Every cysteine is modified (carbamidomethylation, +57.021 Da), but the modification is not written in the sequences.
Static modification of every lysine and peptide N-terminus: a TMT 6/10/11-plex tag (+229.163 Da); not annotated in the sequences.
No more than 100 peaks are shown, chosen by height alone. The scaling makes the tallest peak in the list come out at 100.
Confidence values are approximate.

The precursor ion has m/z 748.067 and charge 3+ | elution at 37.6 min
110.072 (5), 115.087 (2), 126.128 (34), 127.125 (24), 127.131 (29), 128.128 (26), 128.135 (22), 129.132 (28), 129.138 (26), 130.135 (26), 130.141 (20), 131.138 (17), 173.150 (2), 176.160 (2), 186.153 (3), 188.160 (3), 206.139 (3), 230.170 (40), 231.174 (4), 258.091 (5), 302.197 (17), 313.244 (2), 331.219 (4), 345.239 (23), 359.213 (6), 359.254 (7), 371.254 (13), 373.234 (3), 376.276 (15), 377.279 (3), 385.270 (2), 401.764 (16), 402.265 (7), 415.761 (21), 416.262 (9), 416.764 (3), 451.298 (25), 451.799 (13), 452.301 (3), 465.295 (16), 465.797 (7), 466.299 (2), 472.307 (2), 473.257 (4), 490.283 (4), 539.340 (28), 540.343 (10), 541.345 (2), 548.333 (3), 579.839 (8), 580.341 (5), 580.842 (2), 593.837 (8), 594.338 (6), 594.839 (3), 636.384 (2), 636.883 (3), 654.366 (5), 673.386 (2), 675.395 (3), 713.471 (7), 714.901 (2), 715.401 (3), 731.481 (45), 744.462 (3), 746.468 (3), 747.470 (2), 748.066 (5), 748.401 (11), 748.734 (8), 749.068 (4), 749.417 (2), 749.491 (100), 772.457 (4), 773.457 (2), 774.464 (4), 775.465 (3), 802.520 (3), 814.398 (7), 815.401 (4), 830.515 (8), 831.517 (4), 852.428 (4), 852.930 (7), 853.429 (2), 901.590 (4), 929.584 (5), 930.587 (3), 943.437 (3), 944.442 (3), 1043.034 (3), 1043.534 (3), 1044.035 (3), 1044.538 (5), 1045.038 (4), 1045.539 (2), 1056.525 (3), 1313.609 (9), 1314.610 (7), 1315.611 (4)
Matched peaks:
reporter: 126.128
reporter: 127.125
reporter: 127.131
reporter: 128.128
reporter: 128.135
reporter: 129.132
reporter: 129.138
reporter: 130.135
reporter: 130.141
reporter: 131.138
cleaved tag: 230.170
cleaved tag M+1: 231.174
a1: 331.219
b1: 359.213
y1-NH3: 359.254
y1: 376.276
y1 M+1: 377.279
b3 2+: 415.761
b3 2+ M+1: 416.262
b3 2+ M+2: 416.764
b4 2+: 465.295
b4 2+ M+1: 465.797
b4 2+ M+2: 466.299
b2: 473.257
y2: 539.340
y2 M+1: 540.343
y2 M+2: 541.345
b6 2+: 593.837
b6 2+ M+1: 594.338
b6 2+ M+2: 594.839
y3: 654.366
b8 2+: 714.901
b8 2+ M+1: 715.401
parent 3+: 748.066
parent 3+ M+1: 748.401
parent 3+ M+2: 748.734
parent 3+ M+3: 749.068
a3: 802.520
y4: 814.398
y4 M+1: 815.401
b3: 830.515
b3 M+1: 831.517
b10 2+: 852.428
b10 2+ M+1: 852.930
b10 2+ M+2: 853.429
a4: 901.590
b4: 929.584
b4 M+1: 930.587
y5: 943.437
y5 M+1: 944.442
y6: 1056.525
y8: 1313.609
y8 M+1: 1314.610
y8 M+2: 1315.611
Candidate peptides:
- ENKVPCLECN(deam)YK (very high, 99%)
Elemental formula: C89[13C]12H163N20[15N]3O29S2 | Calculated mass: 2241.1742 Da | Share of listed intensity explained: 60% | Backbone bonds with an ion: 10 of 11 | Source protein: Titin (Ttn, A2ASS6) | Protein positions: 30679-30690 | Measured neutral mass: 2241.179 Da | Order taken from the database: P5-C6

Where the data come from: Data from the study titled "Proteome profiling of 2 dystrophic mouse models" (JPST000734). The specimen is from Mus musculus. Recorded for this sample: strain: C57BL/6 background; material: tibialis anterior muscle; health: mixed: healthy and Duchenne muscular dystrophy models; time: 16 weeks of age; multiplexed genotypes: wild type, mdx, mdx52 (3 mice each); fraction: IEF fraction 63. Protein digestion was performed with trypsin. Data were collected with HCD fragmentation on Q Exactive.